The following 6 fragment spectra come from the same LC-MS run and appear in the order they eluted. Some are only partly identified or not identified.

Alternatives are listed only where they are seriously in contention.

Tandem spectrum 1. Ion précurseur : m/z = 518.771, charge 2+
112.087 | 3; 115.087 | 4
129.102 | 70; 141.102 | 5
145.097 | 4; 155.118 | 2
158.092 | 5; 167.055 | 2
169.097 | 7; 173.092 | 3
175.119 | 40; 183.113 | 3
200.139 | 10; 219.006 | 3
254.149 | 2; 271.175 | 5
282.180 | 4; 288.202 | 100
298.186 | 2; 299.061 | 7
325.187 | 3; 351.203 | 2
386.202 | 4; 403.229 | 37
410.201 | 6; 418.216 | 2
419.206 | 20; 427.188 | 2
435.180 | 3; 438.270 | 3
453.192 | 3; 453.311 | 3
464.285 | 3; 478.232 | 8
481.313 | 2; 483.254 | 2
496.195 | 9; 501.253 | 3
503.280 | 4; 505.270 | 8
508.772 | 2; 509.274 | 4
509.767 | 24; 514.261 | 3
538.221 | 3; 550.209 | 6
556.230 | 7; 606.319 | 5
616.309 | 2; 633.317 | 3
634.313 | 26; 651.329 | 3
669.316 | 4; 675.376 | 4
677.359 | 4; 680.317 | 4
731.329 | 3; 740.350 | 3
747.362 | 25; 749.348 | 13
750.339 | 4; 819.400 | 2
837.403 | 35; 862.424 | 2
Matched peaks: {"175.119": "y1+ +R", "288.202": "y2+ +L", "403.229": "y3+ +D", "556.230": "y4+ +E[Cation:Al]", "669.316": "y5+ +L", "740.350": "y6+ +A", "837.403": "y7+ +P", "419.206": "y7++", "483.254": "y8++ +K", "200.139": "b2+ +AK", "481.313": "b5+ +PAL", "634.313": "b6+ +E[Cation:Al]", "749.348": "b7+ +D", "862.424": "b8+ +L", "158.092": "y1-NH3+", "271.175": "y2-NH3+", "386.202": "y3-NH3+", "538.221": "y4-H2O+", "819.400": "y7-H2O+", "410.201": "y7-H2O++", "183.113": "b2-NH3+", "351.203": "b4-NH3+", "464.285": "b5-NH3+", "616.309": "b6-H2O+", "731.329": "b7-H2O+", "606.319": "a6+", "509.767": "precursor-H2O++", "141.102": "internal PA-CO", "169.097": "internal PA", "282.180": "internal PAL", "435.180": "internal PALE[Cation:Al]", "550.209": "internal PALE[Cation:Al]D", "112.087": "imm R-NH3"}
Possible peptides:
- AKPALEDLR with an aluminium ion in place of three protons (+23.958 Da); the site is not settled: 0.90

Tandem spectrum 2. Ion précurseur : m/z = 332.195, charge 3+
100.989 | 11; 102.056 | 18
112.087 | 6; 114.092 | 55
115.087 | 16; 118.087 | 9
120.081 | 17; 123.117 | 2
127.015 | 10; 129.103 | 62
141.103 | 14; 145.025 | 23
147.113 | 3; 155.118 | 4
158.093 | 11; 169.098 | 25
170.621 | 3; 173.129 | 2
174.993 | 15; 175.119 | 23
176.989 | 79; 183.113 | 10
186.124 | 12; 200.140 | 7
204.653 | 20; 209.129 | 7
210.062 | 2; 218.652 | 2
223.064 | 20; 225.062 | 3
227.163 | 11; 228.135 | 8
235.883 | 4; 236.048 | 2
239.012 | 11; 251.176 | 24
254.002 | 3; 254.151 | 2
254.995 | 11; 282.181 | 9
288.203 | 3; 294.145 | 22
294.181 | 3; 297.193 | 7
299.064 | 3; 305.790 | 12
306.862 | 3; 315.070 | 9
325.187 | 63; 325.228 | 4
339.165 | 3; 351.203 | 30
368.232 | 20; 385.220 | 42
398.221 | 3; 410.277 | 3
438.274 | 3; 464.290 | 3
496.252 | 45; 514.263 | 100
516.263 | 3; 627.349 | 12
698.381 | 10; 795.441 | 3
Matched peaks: {"175.119": "y1+ +R", "288.203": "y2+ +L", "385.220": "y3+ +D[Dehydrated]", "514.263": "y4+ +E", "627.349": "y5+ +L", "698.381": "y6+ +A", "795.441": "y7+ +P", "398.221": "y7++", "200.140": "b2+ +AK", "297.193": "b3+ +P", "368.232": "b4+ +A", "158.093": "y1-NH3+", "496.252": "y4-H2O+", "183.113": "b2-NH3+", "351.203": "b4-NH3+", "464.290": "b5-NH3+", "282.181": "internal PAL", "410.277": "internal KPAL", "102.056": "imm E", "112.087": "imm R-NH3"}
Possible peptides:
- AKPALED[Dehydrated]LR: 0.90
Formula: C44H75N13O13 | Backbone bonds with an ion: 7 of 8

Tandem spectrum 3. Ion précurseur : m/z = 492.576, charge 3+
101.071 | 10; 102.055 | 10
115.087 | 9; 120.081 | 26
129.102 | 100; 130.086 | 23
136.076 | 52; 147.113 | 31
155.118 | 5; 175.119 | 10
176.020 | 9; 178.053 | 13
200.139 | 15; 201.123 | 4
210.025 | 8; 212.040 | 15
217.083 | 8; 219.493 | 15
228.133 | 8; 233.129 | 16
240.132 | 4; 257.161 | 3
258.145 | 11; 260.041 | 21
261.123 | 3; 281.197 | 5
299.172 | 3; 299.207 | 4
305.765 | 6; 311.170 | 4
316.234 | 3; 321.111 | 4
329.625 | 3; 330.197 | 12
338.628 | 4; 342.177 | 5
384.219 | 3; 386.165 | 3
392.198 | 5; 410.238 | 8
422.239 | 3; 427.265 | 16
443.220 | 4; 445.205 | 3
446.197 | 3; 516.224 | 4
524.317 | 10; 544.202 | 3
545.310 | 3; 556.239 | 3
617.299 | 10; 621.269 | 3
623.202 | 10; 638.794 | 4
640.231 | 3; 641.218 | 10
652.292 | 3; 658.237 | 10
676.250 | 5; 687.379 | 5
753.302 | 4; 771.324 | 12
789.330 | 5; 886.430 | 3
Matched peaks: {"147.113": "y1+ +K", "422.239": "y3+ +FQ", "676.250": "y5+ +D[Cation:Al]D", "338.628": "y5++", "789.330": "y6+ +L", "638.794": "y10++", "200.139": "b2+ +AK", "299.207": "b3+ +V", "427.265": "b4+ +Q", "524.317": "b5+ +P", "687.379": "b6+ +Y", "129.102": "y1-H2O+", "130.086": "y1-NH3+", "257.161": "y2-H2O+", "258.145": "y2-NH3+", "658.237": "y5-H2O+", "329.625": "y5-H2O++", "771.324": "y6-H2O+", "386.165": "y6-H2O++", "516.224": "y8-H2O++", "281.197": "b3-H2O+", "410.238": "b4-NH3+", "228.133": "internal VQ", "233.129": "internal PY-CO", "261.123": "internal PY", "101.071": "imm Q", "120.081": "imm F", "136.076": "imm Y"}
Possible peptides:
- AKVQPYLDDFQK plus an aluminium ion in place of three protons (+23.958 Da), site not determined: 0.90

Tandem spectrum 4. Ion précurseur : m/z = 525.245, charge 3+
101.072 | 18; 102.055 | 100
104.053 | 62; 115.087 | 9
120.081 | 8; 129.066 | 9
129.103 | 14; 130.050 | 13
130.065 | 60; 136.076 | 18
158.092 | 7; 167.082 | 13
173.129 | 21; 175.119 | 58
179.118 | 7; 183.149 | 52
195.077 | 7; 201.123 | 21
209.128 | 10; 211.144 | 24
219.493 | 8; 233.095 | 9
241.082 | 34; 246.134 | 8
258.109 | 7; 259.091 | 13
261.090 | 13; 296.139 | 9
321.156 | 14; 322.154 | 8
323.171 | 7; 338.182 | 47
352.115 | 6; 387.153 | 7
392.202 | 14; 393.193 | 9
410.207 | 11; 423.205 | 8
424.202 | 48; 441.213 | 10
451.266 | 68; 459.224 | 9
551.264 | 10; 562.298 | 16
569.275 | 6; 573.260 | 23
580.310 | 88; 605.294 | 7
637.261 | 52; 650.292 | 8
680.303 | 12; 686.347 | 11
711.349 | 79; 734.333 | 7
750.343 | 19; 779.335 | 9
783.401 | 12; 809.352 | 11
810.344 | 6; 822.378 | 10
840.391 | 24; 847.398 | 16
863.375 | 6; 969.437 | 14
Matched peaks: {"175.119": "y1+ +R", "338.182": "y2+ +Y", "451.266": "y3+ +L", "580.310": "y4+ +E", "711.349": "y5+ +M", "840.391": "y6+ +E", "969.437": "y7+ +E", "605.294": "b3+ +K[Hex]WQ", "734.333": "b4+ +E", "863.375": "b5+ +E", "158.092": "y1-NH3+", "321.156": "y2-NH3+", "562.298": "y4-H2O+", "822.378": "y6-H2O+", "459.224": "b2-H2O+", "387.153": "internal QEE", "101.072": "imm Q", "102.055": "imm E", "104.053": "imm M", "136.076": "imm Y"}
Possible peptides:
- K[Hex]WQEEMELYR: 0.80

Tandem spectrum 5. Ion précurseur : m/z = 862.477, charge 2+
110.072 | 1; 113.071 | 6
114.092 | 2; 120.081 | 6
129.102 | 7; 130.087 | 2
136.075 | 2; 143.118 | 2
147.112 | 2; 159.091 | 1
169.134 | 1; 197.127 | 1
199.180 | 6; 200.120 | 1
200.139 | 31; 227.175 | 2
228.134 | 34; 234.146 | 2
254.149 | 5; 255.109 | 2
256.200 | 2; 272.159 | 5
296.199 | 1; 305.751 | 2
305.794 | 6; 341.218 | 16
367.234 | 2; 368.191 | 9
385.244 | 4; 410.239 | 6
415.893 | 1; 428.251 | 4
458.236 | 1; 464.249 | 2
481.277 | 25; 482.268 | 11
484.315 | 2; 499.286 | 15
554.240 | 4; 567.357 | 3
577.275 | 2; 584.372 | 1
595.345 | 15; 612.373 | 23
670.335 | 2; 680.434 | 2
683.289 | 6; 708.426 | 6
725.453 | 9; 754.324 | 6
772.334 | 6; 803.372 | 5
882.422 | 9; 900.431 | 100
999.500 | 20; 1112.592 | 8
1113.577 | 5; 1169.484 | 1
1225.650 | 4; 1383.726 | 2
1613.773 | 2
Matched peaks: {"147.112": "y1+ +K", "577.275": "y5+", "803.372": "y7+ +PE", "900.431": "y8+ +P", "999.500": "y9+ +V", "1112.592": "y10+ +L", "1225.650": "y11+ +L", "1383.726": "y13+ +SA", "228.134": "b2+ +[Carbamidomethyl]-GI", "341.218": "b3+ +I", "428.251": "b4+ +S", "499.286": "b5+ +A", "612.373": "b6+ +L", "725.453": "b7+ +L", "129.102": "y1-H2O+", "130.087": "y1-NH3+", "882.422": "y8-H2O+", "410.239": "b4-H2O+", "481.277": "b5-H2O+", "200.139": "a2+", "584.372": "a6+", "169.134": "internal VP-CO", "197.127": "internal VP", "199.180": "internal II-CO", "227.175": "internal II", "254.149": "internal ISA-H2O", "272.159": "internal ISA", "385.244": "internal IISA", "683.289": "internal PPETEE"}
Possible peptides:
- [Carbamidomethyl]-GIISALLVPPETEEAK: 0.75

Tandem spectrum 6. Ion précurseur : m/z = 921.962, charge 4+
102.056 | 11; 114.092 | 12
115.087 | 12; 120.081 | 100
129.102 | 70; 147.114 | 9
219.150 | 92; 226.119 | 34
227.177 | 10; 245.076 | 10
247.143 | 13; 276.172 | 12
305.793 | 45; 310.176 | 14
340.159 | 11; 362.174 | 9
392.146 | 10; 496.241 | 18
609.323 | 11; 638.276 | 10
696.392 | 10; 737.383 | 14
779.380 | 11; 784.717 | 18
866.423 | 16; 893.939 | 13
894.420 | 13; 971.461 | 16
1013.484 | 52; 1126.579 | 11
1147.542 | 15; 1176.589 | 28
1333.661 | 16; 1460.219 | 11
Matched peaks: {"147.114": "y1+ +K", "310.176": "y2+ +Y", "496.241": "y4+ +GE", "609.323": "y5+ +L", "737.383": "y6+ +Q", "866.423": "y7+ +E", "1013.484": "y8+ +F", "1126.579": "y9+ +L", "1176.589": "y19++", "784.717": "y19+++", "1460.219": "y24++", "247.143": "b2+ +VF", "362.174": "b3+ +D", "638.276": "b5+ +EF", "1333.661": "b11+", "893.939": "b15++", "129.102": "y1-H2O+", "219.150": "a2+", "226.119": "internal PQ", "227.177": "internal LI", "245.076": "internal DE", "392.146": "internal FDE", "102.056": "imm E", "120.081": "imm F"}
Possible peptides:
- VFDEFKPLVEEPQN[Deamidated]LIKQNC[Carbamidomethyl]ELFEQLGEYK: 0.45
- VFDEFKPLVEEPQNLIKQN[Deamidated]C[Carbamidomethyl]ELFEQLGEYK: 0.20
- VFDEFKPLVEEPQ[Deamidated]NLIKQNC[Carbamidomethyl]ELFEQLGEYK: 0.10
- VFDEFKPLVEEPQNLIKQNC[Carbamidomethyl]ELFEQLGEYK with an M+1 precursor: 0.05

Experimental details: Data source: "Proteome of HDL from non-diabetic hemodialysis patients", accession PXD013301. Sampled organism(s): Homo sapiens. Sample conditions: material: HDL from plasma; clinical group: healthy control (potential kidney donor). For digestion, trypsin was used. Run on Q Exactive.